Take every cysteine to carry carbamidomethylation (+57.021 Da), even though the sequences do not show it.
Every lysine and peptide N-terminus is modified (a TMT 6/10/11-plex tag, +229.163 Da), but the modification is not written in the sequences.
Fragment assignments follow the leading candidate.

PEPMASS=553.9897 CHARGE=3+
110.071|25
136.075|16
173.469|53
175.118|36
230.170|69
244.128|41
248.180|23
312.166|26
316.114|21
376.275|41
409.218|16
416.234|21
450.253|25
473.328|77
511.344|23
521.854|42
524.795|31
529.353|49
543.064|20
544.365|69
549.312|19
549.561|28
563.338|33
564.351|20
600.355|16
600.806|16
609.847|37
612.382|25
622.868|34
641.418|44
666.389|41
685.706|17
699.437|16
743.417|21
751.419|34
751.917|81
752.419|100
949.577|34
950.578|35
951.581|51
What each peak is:
m/z 175.118: y1 +R
m/z 612.382: y6
m/z 622.868: y9(2+) +GKW[+31.9898]
m/z 416.234: b2 +AD
m/z 524.795: b5(2+) +GKW[+31.9898]
m/z 609.847: b7(2+) +LG
m/z 666.389: b8(2+) +L
m/z 312.166: y3-NH3
m/z 230.170: intact tag
Candidate: ADGKW[+31.9898]LGLPGR [fairly high]
Elemental formula: C69[13C]8H124N18[15N]2O20
Calculated monoisotopic mass: 1658.9510 Da
Error: -2.2 ppm
Explained intensity: 23%
Backbone bonds with an ion: 5 of 10
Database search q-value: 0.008
Species: Chaetomium thermophilum
Observed mass: 1658.947 Da
Order not shown by the fragments: A1-D2, G3-W5, L6-G7, P9-G10

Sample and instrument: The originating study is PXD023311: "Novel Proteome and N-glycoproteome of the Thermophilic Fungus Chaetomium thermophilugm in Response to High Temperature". Sampled organism(s): Thermochaetoides thermophila. The protease used was trypsin. These are HCD spectra acquired on Q Exactive Plus.